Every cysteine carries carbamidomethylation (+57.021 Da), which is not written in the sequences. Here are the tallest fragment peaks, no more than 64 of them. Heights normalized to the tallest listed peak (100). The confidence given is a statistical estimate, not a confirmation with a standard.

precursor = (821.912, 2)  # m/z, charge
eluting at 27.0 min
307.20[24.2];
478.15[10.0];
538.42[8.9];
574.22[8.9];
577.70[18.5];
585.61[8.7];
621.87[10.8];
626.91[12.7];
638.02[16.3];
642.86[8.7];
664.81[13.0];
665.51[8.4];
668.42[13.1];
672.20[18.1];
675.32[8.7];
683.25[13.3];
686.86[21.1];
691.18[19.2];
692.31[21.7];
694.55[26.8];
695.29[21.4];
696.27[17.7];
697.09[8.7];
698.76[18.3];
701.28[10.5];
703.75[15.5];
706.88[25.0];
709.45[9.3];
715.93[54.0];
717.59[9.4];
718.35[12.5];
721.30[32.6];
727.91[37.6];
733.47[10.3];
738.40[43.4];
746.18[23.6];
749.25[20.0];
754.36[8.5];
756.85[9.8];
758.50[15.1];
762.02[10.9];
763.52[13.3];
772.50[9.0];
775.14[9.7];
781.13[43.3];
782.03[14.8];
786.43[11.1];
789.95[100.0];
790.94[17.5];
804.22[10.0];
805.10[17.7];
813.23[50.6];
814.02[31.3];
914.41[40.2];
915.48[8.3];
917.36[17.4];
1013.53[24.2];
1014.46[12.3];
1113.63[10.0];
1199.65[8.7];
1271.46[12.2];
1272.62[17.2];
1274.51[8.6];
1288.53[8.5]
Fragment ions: 914.41 = y8; 1013.53 = y9 +V; 1199.65 = y11 +SV; 786.43 = b8; 813.23 = parent-H2O 2+; 1014.46 = y9 iso1
ID: QNNSSVVGERPVNDK
Chance of being right: 0.98
Modifications: none
Calculated monoisotopic mass: 1641.8071 Da
Matched intensity: 12%
Backbone bonds with an ion: 4 of 14
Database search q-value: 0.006
Neutral mass: 1641.809 Da

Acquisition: The biological source of the sample is Arabidopsis thaliana. The sample: treatment: CLE45 peptide; material: roots; dose: 20 nM; time: 3 h treatment; extract: anti-GFP immunoprecipitate, gel lane 15-250 kDa. The sample was digested using trypsin. Instrument: Orbitrap Fusion. MS2 resolution: low (0.5 m/z tolerance).